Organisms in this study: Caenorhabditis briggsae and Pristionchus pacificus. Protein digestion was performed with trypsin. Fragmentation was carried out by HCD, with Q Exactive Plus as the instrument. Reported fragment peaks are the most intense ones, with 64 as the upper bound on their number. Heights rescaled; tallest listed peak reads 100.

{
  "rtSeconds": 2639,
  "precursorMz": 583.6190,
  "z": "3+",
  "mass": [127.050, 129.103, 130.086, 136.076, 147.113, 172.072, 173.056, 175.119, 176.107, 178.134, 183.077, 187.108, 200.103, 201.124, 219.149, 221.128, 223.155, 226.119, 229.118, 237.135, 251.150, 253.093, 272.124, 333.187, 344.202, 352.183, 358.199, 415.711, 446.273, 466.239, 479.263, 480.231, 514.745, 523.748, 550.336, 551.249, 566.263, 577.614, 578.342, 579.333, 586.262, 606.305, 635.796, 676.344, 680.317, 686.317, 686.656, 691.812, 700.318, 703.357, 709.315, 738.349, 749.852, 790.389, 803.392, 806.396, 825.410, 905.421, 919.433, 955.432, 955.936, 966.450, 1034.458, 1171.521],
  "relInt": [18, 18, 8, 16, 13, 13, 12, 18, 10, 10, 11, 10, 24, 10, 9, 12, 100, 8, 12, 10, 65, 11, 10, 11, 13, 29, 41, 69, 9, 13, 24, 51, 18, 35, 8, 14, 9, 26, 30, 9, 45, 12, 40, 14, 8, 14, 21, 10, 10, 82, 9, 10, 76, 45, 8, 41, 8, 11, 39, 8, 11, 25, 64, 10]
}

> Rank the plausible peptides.
- HIVEVHDESPC(cam)LGTR (confidence 99%)

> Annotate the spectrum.
ion	m/z
y1+	175.119
VE-CO internal	201.124
a2+	223.155
VE internal	229.118
VH internal	237.135
b2+	251.150
HD internal	253.093
y3+	333.187
y6++	352.183
b6++	358.199
b7++	415.711
y4+	446.273
b4+	479.263
b8++	480.231
b9-H2O++	514.745
b9++	523.748
precursor-H2O+++	577.614
y10++	586.262
y5+	606.305
y11++	635.796
y12++	700.318
y6+	703.357
y13++	749.852
y7+	790.389
y14++	806.396
y8+	919.433
y9+	1034.458
y10+	1171.521